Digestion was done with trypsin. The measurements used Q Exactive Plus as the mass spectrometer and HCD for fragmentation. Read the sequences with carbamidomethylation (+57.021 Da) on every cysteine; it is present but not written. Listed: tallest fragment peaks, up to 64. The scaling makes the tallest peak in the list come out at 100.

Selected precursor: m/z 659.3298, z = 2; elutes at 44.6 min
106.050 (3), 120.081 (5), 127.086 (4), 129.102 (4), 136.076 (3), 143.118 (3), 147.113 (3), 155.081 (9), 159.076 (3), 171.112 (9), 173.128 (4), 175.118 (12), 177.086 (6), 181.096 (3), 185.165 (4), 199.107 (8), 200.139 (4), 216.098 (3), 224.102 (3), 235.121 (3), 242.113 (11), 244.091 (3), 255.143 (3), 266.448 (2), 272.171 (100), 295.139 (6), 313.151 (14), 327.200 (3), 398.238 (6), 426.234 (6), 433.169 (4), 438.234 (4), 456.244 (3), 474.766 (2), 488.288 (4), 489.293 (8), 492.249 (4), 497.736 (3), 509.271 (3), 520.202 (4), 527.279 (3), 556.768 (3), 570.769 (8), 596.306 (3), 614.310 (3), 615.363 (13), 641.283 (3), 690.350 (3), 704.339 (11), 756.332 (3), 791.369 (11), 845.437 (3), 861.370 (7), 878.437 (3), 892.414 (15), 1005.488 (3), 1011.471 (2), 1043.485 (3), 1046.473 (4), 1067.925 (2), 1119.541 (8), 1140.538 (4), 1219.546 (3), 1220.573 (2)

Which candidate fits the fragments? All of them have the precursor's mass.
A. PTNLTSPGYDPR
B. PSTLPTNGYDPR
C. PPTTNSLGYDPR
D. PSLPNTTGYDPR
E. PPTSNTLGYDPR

The peptide is PTNLTSPGYDPR (A). The matched b and y ions number 14 for A, 4 for B, 4 for C, 5 for D and 4 for E.

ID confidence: good, 90%
Peak assignments:
  127.086 internal PG-CO
  136.076 immonium Y
  155.081 internal PG
  171.112 a(2)
  175.118 y(1)
  181.096 b(2)-H2O
  199.107 b(2)
  216.098 internal TN
  224.102 internal SPG-H2O
  242.113 internal SPG
  255.143 y(2)-NH3
  272.171 y(2)
  295.139 b(3)-H2O
  313.151 b(3)
  398.238 a(4)
  426.234 b(4)
  433.169 internal PGYD
  509.271 b(5)-H2O
  527.279 b(5)
  596.306 b(6)-H2O
  614.310 b(6)
  704.339 y(6)
  791.369 y(7)
  892.414 y(8)
  1005.488 y(9)
  1046.473 b(10)
  1119.541 y(10)
  1220.573 y(11)